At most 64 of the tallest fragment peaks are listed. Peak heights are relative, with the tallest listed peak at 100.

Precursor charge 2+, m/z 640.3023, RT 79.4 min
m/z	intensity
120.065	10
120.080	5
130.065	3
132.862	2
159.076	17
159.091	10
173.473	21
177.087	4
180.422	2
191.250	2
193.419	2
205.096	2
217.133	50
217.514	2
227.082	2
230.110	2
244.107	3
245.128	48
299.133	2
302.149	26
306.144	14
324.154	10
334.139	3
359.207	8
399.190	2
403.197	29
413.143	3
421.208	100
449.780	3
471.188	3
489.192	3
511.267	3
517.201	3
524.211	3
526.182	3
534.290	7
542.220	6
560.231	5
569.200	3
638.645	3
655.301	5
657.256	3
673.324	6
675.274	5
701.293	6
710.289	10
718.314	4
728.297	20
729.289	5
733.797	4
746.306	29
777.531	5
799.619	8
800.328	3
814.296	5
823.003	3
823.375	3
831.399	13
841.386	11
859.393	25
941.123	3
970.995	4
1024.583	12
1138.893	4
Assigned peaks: 120.065 is y1 | 120.080 is Imm-F | 159.076 is y2-H2O | 159.091 is Imm-W | 177.087 is y2 | 205.096 is FG internal | 217.133 is PF-CO internal | 230.110 is SAA internal | 244.107 is b2 | 245.128 is PF internal | 302.149 is PFG internal | 306.144 is y3-H2O | 324.154 is y3 | 403.197 is y4-H2O | 421.208 is y4 | 517.201 is b5 | 534.290 is y5 | 657.256 is b7-H2O | 675.274 is b7 | 718.314 is a8 | 728.297 is b8-H2O | 746.306 is b8 | 831.399 is a9 | 841.386 is b9-H2O | 859.393 is b9
Plausible peptides:
1. WGEGSSAAIPFGT: very strong, 99%
Modified residues: none | Chemical formula: C58H82N14O19 | Theoretical neutral mass: 1278.5881 Da | Mass error: +1.5 ppm | Cleavages seen: 8 of 12 | Source protein: Transmembrane 9 superfamily member 2 (TM9SF2, Q99805) | Protein's organism: Homo sapiens | Neutral mass: 1278.590 Da | Order taken from the database: W1-G2, E3-S5, S6-A7

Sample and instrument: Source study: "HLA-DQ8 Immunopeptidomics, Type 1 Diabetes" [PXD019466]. The biological material was derived from Homo sapiens. Conditions of this sample: material: B lymphoblastoid cells (EBV-transformed), HLA-DQ8 immunopurified peptides; extract: anti-HLA-DQ immunoaffinity, acid elution. These peptides were analyzed without prior protease digestion. The mass spectrometer was Orbitrap Fusion.